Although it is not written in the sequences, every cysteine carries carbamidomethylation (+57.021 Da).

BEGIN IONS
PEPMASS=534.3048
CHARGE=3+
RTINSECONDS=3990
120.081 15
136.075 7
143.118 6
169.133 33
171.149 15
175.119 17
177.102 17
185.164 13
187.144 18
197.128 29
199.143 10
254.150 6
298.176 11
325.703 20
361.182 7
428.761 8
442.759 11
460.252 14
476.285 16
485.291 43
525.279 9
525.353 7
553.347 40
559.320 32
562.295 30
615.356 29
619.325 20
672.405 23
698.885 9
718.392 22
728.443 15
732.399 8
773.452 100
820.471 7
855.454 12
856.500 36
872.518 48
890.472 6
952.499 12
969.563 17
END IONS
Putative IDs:
#1 VVVVTAAAGTGIGSATAR | very likely, 90%
Mods: none; Formula: C68H121N21O23; Calculated monoisotopic mass: 1599.8944 Da; Error: -1.2 ppm; Intensity explained: 11%; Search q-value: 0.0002; Observed mass: 1599.893 Da
Assigned peaks: a2 at 171.149, y1 at 175.119, b2 at 199.143, y6 at 562.295, y8 at 732.399, y10 at 890.472
Further peaks fit a co-eluting peptide: VPVTIVVGER/2 at m/z 534.82, with b2 at 197.128, y3 at 361.182, y4 at 460.252, y5 at 559.320, y6 at 672.405, y7 at 773.452, y8 at 872.518

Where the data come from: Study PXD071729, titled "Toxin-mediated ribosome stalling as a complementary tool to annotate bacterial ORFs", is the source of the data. This sample is of Mycobacterium tuberculosis H37Rv origin. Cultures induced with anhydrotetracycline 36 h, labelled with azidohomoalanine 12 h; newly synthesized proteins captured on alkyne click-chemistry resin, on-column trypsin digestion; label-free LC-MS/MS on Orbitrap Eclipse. Proteins were proteolysed with trypsin. What were the spectra measured on? Orbitrap Eclipse.